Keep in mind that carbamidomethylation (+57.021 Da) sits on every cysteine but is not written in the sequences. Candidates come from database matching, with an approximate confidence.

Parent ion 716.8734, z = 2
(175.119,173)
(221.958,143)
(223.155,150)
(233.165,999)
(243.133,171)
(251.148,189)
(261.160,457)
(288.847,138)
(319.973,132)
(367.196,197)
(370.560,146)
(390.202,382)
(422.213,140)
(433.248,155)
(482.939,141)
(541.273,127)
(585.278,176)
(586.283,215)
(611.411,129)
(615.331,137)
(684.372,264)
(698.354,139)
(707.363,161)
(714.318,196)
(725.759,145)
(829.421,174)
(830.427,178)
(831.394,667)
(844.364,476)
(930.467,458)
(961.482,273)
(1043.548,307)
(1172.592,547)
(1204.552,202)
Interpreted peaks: y7 (831.394), y8 (930.467), y9 (1043.548), y10 (1172.592), b2 (261.160), b3 (390.202), y5-NH3 (586.283), a2 (233.165), int IE (243.133)
Plausible peptides:
1) FIELVNNNENVK	0.90
Monoisotopic mass: 1431.7358 Da
Intensity explained: 48%
Taxon: Aquifex aeolicus
Order not shown by the fragments: F1-I2, N6-K12
Another precursor seems to contribute: HIGNYEEVDEETALEMHK (3+, m/z 715.32): b2 (251.148), b4 (422.213), b5 (585.278), b6 (714.318), y7 (829.421)

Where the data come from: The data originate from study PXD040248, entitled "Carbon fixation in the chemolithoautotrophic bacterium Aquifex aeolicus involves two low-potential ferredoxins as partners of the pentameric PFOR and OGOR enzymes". The sample originates from Aquifex aeolicus. Experimental condition: strain: VF5; material: cells; medium: SME mineral medium with H2/CO2 and thiosulfate; time: late exponential phase; extract: soluble fraction. Digest: trypsin. Instrument: Q Exactive, HCD.